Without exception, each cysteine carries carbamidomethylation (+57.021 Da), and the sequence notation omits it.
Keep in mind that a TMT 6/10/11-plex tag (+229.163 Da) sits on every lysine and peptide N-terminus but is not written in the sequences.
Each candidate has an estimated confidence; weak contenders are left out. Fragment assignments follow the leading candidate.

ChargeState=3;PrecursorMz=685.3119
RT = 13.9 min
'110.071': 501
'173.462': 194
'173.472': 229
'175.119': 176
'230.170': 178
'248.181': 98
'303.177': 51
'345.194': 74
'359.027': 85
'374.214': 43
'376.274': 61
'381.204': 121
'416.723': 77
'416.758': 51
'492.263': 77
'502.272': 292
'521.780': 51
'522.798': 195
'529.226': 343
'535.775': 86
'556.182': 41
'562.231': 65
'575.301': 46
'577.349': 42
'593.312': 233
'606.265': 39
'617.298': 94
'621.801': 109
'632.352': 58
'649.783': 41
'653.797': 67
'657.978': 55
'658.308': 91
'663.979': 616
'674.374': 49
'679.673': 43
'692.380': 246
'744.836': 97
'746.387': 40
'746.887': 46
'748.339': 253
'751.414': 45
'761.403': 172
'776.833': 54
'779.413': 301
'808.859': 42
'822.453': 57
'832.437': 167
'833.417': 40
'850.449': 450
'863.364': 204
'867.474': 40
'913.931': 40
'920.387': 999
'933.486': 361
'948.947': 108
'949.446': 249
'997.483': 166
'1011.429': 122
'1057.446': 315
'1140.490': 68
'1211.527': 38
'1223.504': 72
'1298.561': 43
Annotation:
175.119,y1 +R
303.177,y2 +Q
374.214,y3 +A
502.272,y4 +Q
617.298,y5 +D
748.339,y6 +M
863.364,y7 +D
920.387,y8 +G
1057.446,y9 +H
529.226,y9(2+)
345.194,b1 +D
492.263,b2 +F
593.312,b3 +T
692.380,b4 +V
779.413,b5 +S
850.449,b6 +A
997.483,b7 +M[Oxidation]
653.797,b10(2+) +HGD
776.833,b12(2+) +MD
1211.527,y11-CH4SO
575.301,b3-H2O
674.374,b4-H2O
761.403,b5-H2O
832.437,b6-H2O
933.486,b7-CH4SO
751.414,a5
822.453,a6
663.979,prec-CH4SO(3+)
110.071,imm H
230.170,tag ion
Ranked matches:
* DFTVSAM[Oxidation]HGDMDQAQR (firm)
Mods: oxidation on M7
Molecular formula: C81[13C]4H133N24[15N]O30S2
Share of listed intensity explained: 70%
Bond coverage: 15 of 15
Protein: ATP-dependent RNA helicase eIF4A (CTHT_0067210, G0SGQ7)
Taxon: Chaetomium thermophilum
Neutral mass: 2052.914 Da

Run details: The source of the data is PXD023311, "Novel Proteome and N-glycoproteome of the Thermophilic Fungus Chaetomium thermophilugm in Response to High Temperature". Species of origin: Thermochaetoides thermophila. The sample: strain: CGMCC 3.17990; material: mycelium; medium: CCM medium; time: 3 days growth; temperature: 30, 50 and 55 °C mixed in one TMT set; fraction: 5. Protein digestion was performed with trypsin. Mass spectrometer: Q Exactive Plus. Fragmentation method: HCD.